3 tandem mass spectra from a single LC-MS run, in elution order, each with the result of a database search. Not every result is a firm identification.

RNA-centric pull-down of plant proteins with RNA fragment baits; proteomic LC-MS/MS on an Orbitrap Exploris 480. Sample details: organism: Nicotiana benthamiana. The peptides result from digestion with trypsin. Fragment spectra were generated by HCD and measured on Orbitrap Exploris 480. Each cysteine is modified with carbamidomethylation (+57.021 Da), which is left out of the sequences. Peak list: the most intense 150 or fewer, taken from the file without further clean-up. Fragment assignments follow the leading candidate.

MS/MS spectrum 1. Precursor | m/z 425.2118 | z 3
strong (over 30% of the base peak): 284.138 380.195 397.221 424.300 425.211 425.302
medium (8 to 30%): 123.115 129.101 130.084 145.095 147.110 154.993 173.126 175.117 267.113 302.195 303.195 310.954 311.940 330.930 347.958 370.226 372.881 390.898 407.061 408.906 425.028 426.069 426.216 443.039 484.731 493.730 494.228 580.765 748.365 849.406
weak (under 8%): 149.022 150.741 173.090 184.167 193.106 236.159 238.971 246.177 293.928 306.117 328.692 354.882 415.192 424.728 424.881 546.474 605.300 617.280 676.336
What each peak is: {"129.10": "y1-H2O", "130.08": "y1-NH3", "147.11": "y1", "173.13": "y3 2+", "246.18": "y2", "484.73": "y8-H2O 2+", "493.73": "y8 2+", "494.23": "y8 2+ iso1", "580.77": "y10 2+", "617.28": "y5-NH3", "748.37": "y6", "849.41": "y7"}
Proposed sequence: ISSHTNCEVVK (0.90)
Monoisotopic mass: 1272.6132 Da

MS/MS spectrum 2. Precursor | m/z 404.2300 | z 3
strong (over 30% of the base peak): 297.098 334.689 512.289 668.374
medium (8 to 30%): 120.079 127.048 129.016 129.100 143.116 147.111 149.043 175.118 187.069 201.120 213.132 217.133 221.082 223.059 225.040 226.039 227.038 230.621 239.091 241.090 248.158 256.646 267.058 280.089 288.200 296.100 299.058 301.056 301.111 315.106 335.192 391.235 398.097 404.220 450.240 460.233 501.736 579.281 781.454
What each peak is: none made
Proposed sequence: unassigned

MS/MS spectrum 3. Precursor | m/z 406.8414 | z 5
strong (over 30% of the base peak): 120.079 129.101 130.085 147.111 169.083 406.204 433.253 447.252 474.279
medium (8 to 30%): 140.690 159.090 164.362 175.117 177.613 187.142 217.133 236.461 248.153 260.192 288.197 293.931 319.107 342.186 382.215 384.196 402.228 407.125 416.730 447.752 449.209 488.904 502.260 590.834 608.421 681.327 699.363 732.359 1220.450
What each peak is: none made
Proposed sequence: no confident match